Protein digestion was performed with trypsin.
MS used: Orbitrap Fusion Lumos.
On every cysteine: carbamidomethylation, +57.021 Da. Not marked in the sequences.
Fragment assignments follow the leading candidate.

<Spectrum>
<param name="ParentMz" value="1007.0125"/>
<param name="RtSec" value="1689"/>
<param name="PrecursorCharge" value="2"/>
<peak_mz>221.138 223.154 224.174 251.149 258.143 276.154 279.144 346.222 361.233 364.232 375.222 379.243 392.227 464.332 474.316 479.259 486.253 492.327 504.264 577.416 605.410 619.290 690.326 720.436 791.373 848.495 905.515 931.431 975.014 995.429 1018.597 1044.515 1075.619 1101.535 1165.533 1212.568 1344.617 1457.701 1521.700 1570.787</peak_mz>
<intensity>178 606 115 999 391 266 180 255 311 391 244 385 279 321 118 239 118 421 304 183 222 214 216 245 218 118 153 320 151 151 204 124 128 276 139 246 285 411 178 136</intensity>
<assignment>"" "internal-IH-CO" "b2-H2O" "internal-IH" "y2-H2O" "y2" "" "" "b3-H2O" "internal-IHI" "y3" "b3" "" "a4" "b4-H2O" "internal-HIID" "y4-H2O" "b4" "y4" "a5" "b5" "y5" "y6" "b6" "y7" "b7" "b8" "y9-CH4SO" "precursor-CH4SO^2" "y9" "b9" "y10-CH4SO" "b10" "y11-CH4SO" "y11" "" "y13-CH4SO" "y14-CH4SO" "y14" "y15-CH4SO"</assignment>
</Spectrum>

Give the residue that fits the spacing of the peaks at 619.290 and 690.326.
The match is alanine (A): gap 71.036, residue mass 71.037.

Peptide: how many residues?
The peptide has 18 residues.

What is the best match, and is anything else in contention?
KIHIIDQGLGM[Oxidation]TADEVEK
Confidence in the match: confident

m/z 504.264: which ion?
Peak at m/z 504.264, assigned y4: the last 4 residues (EVEK), charge 1+.